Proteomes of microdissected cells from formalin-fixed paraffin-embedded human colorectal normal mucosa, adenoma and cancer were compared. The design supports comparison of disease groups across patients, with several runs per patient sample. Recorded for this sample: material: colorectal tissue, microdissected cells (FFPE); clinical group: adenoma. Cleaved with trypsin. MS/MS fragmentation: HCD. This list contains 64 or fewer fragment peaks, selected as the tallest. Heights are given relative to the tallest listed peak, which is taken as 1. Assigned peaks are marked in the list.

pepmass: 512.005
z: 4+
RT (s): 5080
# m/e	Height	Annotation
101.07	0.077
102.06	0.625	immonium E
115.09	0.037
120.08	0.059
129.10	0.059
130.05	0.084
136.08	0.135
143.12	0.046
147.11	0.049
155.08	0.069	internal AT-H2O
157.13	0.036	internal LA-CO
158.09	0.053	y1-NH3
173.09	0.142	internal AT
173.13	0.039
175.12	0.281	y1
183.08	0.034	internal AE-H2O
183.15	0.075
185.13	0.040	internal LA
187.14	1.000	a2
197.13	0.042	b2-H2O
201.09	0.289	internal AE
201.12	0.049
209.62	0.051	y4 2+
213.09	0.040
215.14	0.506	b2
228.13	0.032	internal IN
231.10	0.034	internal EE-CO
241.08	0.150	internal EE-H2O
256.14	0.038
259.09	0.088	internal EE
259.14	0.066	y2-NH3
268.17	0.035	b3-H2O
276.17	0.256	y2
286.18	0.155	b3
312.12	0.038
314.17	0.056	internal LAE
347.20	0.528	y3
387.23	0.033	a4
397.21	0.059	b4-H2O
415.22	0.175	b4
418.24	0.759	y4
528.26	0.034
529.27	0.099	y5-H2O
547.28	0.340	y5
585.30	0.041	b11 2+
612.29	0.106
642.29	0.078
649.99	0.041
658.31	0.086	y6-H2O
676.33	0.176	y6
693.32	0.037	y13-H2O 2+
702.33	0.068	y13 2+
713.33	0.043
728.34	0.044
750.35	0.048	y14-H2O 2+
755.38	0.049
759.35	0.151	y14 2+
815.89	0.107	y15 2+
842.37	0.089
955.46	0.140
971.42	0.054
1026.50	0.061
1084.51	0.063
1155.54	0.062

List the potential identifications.
TLAEINANRADAEEEAATR, probability 0.99

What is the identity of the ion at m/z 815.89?
The ion y15 2+ accounts for m/z 815.89: the last 15 residues (INANRADAEEEAATR), charge 2+.

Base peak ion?
m/z 187.14 = a2; the first 2 residues (TL), charge 1+, minus CO.